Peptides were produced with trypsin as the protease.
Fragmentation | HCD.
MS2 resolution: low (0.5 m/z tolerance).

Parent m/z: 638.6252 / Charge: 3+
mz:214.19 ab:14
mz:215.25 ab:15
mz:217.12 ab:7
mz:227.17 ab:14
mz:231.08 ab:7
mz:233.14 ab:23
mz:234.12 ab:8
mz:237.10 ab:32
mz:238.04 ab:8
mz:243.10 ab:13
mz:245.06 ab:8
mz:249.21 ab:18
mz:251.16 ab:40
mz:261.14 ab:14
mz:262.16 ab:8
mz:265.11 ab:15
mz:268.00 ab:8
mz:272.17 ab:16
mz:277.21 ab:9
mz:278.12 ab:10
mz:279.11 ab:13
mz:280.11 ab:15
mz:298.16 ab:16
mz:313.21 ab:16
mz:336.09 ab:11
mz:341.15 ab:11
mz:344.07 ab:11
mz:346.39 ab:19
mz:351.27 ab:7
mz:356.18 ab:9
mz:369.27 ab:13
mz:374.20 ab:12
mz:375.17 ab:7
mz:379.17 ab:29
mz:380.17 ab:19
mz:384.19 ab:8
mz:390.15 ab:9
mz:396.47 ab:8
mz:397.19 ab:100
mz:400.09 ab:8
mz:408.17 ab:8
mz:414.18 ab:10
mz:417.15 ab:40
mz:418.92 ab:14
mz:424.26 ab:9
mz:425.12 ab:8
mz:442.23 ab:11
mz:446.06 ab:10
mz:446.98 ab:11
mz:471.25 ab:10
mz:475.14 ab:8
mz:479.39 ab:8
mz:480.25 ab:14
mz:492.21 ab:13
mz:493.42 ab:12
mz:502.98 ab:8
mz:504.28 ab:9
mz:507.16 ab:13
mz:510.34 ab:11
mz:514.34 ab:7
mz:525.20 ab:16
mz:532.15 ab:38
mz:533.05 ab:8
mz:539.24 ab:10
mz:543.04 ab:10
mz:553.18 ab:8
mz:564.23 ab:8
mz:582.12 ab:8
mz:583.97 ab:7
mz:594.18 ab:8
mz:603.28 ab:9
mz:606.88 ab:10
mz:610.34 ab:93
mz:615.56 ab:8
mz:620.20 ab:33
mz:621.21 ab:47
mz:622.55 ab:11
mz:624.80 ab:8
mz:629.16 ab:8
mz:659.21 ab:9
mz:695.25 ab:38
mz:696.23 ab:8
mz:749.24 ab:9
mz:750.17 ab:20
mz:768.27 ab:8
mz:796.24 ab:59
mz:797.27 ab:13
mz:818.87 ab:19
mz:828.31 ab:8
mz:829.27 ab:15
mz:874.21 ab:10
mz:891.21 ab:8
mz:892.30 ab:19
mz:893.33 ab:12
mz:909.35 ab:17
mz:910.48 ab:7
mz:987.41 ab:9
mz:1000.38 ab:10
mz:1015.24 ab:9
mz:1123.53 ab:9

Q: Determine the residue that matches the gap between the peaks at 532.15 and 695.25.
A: Taking the difference yields 163.10, in agreement with tyrosine (Y), residue mass 163.06.

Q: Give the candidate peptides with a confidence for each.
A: YTYDGYEILTYDAGNR
How sure: confident

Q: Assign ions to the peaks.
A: [(237.10, "a2"), (265.11, "b2"), (417.15, "y4"), (532.15, "y5"), (533.05, "y5 13C"), (582.12, "b5-H2O"), (610.34, "b10^2"), (695.25, "y6"), (696.23, "y6 13C"), (749.24, "b12^2"), (796.24, "y7"), (797.27, "y7 13C"), (874.21, "b7-H2O"), (892.30, "b7"), (893.33, "b7 13C"), (909.35, "y8"), (910.48, "y8 13C")]